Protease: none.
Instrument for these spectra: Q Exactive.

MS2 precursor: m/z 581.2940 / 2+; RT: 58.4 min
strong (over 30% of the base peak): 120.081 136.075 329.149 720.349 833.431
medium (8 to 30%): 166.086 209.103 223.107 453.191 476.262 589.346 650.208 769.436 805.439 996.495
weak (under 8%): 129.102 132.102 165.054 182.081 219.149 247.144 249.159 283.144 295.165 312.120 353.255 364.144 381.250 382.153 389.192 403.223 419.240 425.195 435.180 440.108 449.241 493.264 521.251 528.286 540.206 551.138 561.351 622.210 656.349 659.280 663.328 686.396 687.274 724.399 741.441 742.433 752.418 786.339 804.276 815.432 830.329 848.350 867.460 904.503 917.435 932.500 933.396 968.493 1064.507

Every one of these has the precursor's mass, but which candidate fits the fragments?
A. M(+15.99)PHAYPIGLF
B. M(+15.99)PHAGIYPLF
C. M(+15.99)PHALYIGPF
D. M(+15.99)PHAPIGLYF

M(+15.99)PHAPIGLYF, candidate D.

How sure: confident, 99%
Marked peaks: 136.075 is immonium Y | 833.431 is b_8 | 720.349 is b_7 | 329.149 is y_2 | 120.081 is immonium F | 769.436 is b_8-CH4SO | 166.086 is y_1 | 453.191 is b_4 | 805.439 is a_8 | 209.103 is int HA | 996.495 is b_9 | 364.144 is b_3-H2O | 382.153 is b_3 | 932.500 is b_9-CH4SO | 656.349 is b_7-CH4SO | 419.240 is int HAPI | 435.180 is b_4-H2O | 389.192 is b_4-CH4SO | 663.328 is b_6 | 425.195 is a_4 | 381.250 is int PIGL